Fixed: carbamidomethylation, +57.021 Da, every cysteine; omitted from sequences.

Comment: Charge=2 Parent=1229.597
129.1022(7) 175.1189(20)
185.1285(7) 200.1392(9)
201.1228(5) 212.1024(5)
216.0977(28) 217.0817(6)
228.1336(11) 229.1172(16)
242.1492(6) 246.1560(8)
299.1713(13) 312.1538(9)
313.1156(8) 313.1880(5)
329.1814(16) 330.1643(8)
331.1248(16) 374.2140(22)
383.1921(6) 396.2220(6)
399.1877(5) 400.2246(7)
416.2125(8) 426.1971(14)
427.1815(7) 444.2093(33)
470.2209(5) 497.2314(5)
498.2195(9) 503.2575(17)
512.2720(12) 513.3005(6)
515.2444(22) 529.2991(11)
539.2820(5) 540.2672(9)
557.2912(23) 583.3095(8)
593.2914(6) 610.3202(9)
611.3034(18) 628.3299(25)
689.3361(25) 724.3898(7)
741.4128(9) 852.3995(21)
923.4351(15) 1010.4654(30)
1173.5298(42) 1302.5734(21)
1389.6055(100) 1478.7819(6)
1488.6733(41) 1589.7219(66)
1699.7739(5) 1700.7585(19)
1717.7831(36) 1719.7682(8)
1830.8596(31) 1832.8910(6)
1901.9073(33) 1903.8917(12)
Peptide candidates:
- LDTNIALQTVSEYSAYWEQAR: 0.99
Chemical formula: C109H164N28O37
Matched intensity: 86%
Cleavages seen: 19 of 20
Order not shown by the fragments: L1-D2
Assigned peaks: {"y1 +R": 175.1189, "y2 +A": 246.1560, "y3 +Q": 374.2140, "y4 +E": 503.2575, "y5 +W": 689.3361, "y6 +Y": 852.3995, "y7 +A": 923.4351, "y8 +S": 1010.4654, "y9 +Y": 1173.5298, "y10 +E": 1302.5734, "y11 +S": 1389.6055, "y12 +V": 1488.6733, "y13 +T": 1589.7219, "y14 +Q": 1717.7831, "y15 +L": 1830.8596, "y16 +A": 1901.9073, "b2 +LD": 229.1172, "b3 +T": 330.1643, "b4 +N": 444.2093, "b5 +I": 557.2912, "b6 +A": 628.3299, "b7 +L": 741.4128, "y14-18": 1699.7739, "y14-17": 1700.7585, "b3-18": 312.1538, "b4-18": 426.1971, "b4-17": 427.1815, "b5-18": 539.2820, "b5-17": 540.2672, "b6-18": 610.3202, "b6-17": 611.3034, "b7-17": 724.3898, "a2": 201.1228, "a4": 416.2125, "a5": 529.2991, "int. IA": 185.1285, "int. NI-28": 200.1392, "int. TN": 216.0977, "int. DT": 217.0817, "int. NI": 228.1336, "int. LQ": 242.1492, "int. NIA": 299.1713, "int. DTN-18": 313.1156, "int. ALQ": 313.1880, "int. TNI": 329.1814, "int. DTN": 331.1248}

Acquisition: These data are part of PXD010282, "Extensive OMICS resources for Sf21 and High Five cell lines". Species listed for the study: Spodoptera frugiperda and Trichoplusia ni. Protease for the digest: trypsin. Note that fragments of known charge are reported as if singly charged.